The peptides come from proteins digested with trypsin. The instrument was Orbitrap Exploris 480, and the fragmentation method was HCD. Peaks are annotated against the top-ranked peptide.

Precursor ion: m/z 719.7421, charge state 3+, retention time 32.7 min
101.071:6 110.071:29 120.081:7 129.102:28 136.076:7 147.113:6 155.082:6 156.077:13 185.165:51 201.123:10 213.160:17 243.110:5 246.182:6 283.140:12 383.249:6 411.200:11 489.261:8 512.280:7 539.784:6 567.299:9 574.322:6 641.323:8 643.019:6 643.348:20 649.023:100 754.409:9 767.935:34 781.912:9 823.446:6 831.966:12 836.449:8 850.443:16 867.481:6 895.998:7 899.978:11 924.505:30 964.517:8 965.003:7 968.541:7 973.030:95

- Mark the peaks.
  147.113 -> y(1) +K | 246.182 -> y(2) +V | 512.280 -> y(4) +EH | 641.323 -> y(5) +E | 754.409 -> y(6) +L | 968.541 -> y(8) +TL | 767.935 -> y(13)²⁺ | 831.966 -> y(14)²⁺ +Q | 895.998 -> y(15)²⁺ +Q | 924.505 -> y(16)²⁺ +G | 973.030 -> y(17)²⁺ +P | 649.023 -> y(17)³⁺ | 213.160 -> b(2) +LV | 129.102 -> y(1)-H2O | 823.446 -> y(14)-NH3²⁺ | 964.517 -> y(17)-NH3²⁺ | 185.165 -> a(2) | 155.082 -> internal PG | 283.140 -> internal PGQ | 411.200 -> internal PGQQ | 101.071 -> Q immonium | 110.071 -> H immonium

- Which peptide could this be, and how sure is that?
  LVPGQQPERIATLLEEHVK
Est. probability: 0.99